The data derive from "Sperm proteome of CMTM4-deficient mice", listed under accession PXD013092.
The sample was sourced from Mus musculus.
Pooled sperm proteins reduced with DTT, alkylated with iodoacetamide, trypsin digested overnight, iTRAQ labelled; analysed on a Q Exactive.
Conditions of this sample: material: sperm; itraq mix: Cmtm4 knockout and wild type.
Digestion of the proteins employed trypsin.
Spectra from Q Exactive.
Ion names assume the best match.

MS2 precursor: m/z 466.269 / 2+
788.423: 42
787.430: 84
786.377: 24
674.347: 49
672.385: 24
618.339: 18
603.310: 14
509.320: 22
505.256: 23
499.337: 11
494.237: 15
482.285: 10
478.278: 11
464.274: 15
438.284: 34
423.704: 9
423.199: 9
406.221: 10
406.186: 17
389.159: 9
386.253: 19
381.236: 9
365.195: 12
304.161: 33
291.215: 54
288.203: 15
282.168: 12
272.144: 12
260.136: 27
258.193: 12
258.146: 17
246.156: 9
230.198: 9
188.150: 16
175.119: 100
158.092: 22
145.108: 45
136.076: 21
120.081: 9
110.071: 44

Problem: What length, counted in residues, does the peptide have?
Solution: Number of residues: 7.

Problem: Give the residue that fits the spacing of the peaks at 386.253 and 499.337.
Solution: The peaks are 113.084 apart, matching leucine or isoleucine (L/I) with residue mass 113.084.

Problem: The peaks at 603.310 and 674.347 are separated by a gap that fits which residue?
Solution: The match is alanine (A): gap 71.037, residue mass 71.037.

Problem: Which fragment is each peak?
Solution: 175.119 is y1 +R, 304.161 is y2 +E, 603.310 is y5 +GIE, 674.347 is y6 +A, 258.193 is b1 +[iTRAQ4plex]-L, 386.253 is b3 +AG, 499.337 is b4 +I, 158.092 is y1-NH3, 230.198 is a1, 145.108 is whole tag

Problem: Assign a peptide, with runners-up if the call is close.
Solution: [iTRAQ4plex]-LAGIEER (confidence 98%)

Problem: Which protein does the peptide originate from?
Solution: Spectrin beta chain, non-erythrocytic 1 (Sptbn1, Q62261), residues 824 to 830; the same sequence is also encoded elsewhere (other genes: 1).

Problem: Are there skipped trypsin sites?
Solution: No site was missed.

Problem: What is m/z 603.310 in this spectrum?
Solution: The ion at m/z 603.310 is y5, corresponding to the last 5 residues (GIEER), charge 1+.

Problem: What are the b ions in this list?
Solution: b1, b3 and b4.